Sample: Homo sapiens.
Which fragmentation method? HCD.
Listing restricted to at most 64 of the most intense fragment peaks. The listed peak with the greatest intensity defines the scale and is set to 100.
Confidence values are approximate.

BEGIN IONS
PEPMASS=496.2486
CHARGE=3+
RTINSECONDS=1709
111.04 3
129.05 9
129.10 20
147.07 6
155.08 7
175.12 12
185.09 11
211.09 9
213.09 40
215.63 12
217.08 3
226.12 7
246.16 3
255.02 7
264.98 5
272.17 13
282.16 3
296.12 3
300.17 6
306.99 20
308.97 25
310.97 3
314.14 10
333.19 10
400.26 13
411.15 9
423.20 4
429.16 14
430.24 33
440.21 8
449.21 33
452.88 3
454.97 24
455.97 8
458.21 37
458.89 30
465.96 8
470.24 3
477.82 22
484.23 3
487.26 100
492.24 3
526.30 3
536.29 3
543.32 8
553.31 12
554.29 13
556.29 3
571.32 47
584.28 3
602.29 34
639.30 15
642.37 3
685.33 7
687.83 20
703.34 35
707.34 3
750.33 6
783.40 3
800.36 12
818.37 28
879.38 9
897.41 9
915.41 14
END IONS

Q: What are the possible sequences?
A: GSRSAIPDTDGPSAR
Match confidence: 0.99

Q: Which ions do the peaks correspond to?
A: 155.08 = internal-GP, 175.12 = y1, 185.09 = internal-PS, 213.09 = internal-PD, 215.63 = y4++, 217.08 = internal-DT, 246.16 = y2, 296.12 = internal-PDT-H2O, 314.14 = internal-PDT, 333.19 = y3, 429.16 = internal-PDTD, 430.24 = y4, 449.21 = y9-H2O++, 458.21 = y9++, 470.24 = y5-NH3, 487.26 = y5, 584.28 = y6-H2O, 602.29 = y6, 685.33 = y7-H2O, 703.34 = y7, 800.36 = y8-H2O, 818.37 = y8, 897.41 = y9-H2O, 915.41 = y9